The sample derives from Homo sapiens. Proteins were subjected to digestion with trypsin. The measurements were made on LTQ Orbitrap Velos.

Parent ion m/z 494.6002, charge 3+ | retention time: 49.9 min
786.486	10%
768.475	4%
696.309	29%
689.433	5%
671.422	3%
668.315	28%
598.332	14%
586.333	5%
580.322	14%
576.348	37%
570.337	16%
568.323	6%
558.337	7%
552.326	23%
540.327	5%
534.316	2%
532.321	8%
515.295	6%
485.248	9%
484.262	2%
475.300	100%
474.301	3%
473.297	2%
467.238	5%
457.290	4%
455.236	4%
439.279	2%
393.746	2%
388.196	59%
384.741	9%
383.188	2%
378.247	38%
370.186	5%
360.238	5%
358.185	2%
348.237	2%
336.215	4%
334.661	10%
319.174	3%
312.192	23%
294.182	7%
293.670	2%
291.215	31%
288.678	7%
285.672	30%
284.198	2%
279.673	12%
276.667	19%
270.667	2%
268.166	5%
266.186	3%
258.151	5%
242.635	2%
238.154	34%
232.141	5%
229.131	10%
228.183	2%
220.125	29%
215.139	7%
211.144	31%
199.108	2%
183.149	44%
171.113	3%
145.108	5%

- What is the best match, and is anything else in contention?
  (+144.10)-SSS(+79.97)PIPLTPSK(+144.10) (0.98)

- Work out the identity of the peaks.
  291.215 → y1
378.247 → y2
475.300 → y3
238.154 → y3++
576.348 → y4
288.678 → y4++
689.433 → y5
786.486 → y6
393.746 → y6++
232.141 → b1
319.174 → b2
696.309 → b5
360.238 → y2-H2O
457.290 → y3-H2O
558.337 → y4-H2O
279.673 → y4-H2O++
671.422 → y5-H2O
336.215 → y5-H2O++
768.475 → y6-H2O
384.741 → y6-H2O++
388.196 → b3-H3PO4
485.248 → b4-H3PO4
598.332 → b5-H3PO4
668.315 → a5
171.113 → int(TP-CO)
183.149 → int(PI-CO)
199.108 → int(TP)
211.144 → int(PI)
215.139 → int(LT)
294.182 → int(PLT-H2O)
312.192 → int(PLT)
145.108 → intact tag